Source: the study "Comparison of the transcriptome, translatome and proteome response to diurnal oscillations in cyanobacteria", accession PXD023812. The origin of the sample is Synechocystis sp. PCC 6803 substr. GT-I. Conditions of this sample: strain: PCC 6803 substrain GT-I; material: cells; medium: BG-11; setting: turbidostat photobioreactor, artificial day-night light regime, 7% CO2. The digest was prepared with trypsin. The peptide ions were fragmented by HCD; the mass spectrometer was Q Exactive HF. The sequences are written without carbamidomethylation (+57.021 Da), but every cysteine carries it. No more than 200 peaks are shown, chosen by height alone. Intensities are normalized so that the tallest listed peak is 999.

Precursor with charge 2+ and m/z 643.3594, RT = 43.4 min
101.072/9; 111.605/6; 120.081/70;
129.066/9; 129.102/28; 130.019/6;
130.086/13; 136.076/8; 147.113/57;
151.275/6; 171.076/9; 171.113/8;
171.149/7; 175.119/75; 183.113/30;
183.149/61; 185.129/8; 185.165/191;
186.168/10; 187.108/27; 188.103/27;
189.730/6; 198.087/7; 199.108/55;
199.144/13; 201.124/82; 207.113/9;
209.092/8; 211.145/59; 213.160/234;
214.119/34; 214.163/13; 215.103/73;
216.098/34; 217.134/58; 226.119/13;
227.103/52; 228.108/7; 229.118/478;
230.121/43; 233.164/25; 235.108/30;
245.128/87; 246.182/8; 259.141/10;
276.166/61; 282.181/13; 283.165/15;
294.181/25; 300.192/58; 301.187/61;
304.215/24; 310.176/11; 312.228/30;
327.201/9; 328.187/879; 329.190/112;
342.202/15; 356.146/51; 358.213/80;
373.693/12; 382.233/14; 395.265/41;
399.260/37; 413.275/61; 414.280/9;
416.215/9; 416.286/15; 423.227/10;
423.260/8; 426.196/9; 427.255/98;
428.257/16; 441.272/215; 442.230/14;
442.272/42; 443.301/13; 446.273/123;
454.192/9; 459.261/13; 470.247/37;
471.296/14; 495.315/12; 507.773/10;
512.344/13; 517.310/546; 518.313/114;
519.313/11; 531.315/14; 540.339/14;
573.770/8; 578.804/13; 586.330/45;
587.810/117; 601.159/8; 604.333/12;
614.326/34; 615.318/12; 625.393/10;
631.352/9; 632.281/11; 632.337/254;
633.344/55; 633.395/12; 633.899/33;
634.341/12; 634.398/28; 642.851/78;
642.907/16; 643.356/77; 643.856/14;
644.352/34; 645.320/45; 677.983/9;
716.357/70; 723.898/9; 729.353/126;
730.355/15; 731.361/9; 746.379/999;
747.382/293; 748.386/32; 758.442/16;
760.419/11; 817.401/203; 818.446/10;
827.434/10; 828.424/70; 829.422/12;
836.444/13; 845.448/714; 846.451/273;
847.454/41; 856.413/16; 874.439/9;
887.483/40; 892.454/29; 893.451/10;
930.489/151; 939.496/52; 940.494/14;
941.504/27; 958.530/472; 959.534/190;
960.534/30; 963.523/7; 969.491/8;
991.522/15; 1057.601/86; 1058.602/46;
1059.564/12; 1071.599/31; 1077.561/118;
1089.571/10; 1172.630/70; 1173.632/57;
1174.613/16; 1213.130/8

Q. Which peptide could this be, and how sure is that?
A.
- (ac)-ATIAEINDKLR	0.95

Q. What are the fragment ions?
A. 175.119 = y(1), 531.315 = y(4), 758.442 = y(6), 887.483 = y(7), 958.530 = y(8), 1071.599 = y(9), 215.103 = b(2), 328.187 = b(3), 941.504 = y(8)-NH3, 310.176 = b(3)-H2O, 187.108 = a(2), 300.192 = a(3), 643.356 = p++, 427.255 = IAEI internal, 329.190 = b(3) iso1, 428.257 = IAEI internal iso1, 643.856 = p++ iso1, 959.534 = y(8) iso1, 960.534 = y(8) iso2

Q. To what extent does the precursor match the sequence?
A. The calculated m/z is 643.3592, so the error is +0.4 ppm.